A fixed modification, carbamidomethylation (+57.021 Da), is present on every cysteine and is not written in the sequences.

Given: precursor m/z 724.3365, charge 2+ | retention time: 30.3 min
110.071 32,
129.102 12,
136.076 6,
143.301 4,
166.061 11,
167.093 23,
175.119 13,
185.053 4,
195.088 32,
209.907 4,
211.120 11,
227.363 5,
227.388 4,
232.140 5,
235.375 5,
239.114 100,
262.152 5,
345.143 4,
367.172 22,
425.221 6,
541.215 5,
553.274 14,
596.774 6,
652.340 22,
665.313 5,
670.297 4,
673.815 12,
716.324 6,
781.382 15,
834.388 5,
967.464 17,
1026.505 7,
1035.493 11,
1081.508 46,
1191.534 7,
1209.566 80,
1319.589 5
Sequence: THQNWEVQYSR (confident, 99%)
Modified residues: none; Chemical formula: C63H90N20O20; Explained intensity: 70%; From protein: Protein YIF1A (YIF1A, O95070); Protein positions: 114-124; Protein's organism: Homo sapiens; Order not shown by the fragments: Q8-Y9
What each peak is: 239.114: b2, 1209.566: y9, 1081.508: y8, 110.071: immonium H, 367.172: b3, 652.340: y5, 967.464: y7, 781.382: y6, 553.274: y4, 175.119: y1, 673.815: y10²⁺, 211.120: a2, 136.076: immonium Y, 596.774: y9-NH3²⁺, 262.152: y2

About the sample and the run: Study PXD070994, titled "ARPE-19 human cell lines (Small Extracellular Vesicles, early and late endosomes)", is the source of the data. The sample material stems from Homo sapiens. Recorded for this sample: strain: ARPE-19; material: late endosomes; genotype: wild type. Proteins were subjected to digestion with trypsin. Mass spectrometer used: Q Exactive HF.